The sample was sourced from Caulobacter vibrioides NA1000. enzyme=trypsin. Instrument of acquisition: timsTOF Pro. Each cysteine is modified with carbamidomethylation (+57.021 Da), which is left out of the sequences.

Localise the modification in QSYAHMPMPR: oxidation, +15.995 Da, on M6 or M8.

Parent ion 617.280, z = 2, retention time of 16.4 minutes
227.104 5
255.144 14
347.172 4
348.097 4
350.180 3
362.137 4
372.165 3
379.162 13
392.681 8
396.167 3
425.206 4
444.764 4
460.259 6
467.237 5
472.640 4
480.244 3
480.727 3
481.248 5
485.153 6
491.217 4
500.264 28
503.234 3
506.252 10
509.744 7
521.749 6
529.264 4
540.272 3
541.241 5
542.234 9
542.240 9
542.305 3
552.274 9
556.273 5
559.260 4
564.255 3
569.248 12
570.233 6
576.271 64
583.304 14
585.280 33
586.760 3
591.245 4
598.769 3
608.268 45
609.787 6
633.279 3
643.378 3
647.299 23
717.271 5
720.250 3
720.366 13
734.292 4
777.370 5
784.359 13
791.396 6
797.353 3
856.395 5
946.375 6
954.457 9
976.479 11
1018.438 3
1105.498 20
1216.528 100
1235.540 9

y4 at 500.264 and b6 at 734.292 can be matched with the modification on M6, but not with it on M8. Modification site M6, peptide QSYAHM[Oxidation]PMPR.

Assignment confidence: 99%
Identified fragments: y4 (500.264) | y5 +M[Oxidation] (647.299) | y6 +H (784.359) | y6^2+ (392.681) | y9 +SYA (1105.498) | b3 +QSY (379.162) | b6 +AHM[Oxidation] (734.292) | y2-NH3 (255.144) | y5-CH4SO (583.304) | y7-CH4SO (791.396) | y8-CH4SO (954.457) | b3-NH3 (362.137) | b5-H2O (569.248) | b5-NH3 (570.233) | b6-NH3 (717.271) | precursor-CH4SO^2+ (585.280) | precursor-H2O^2+ (608.268) | int(YAH) (372.165)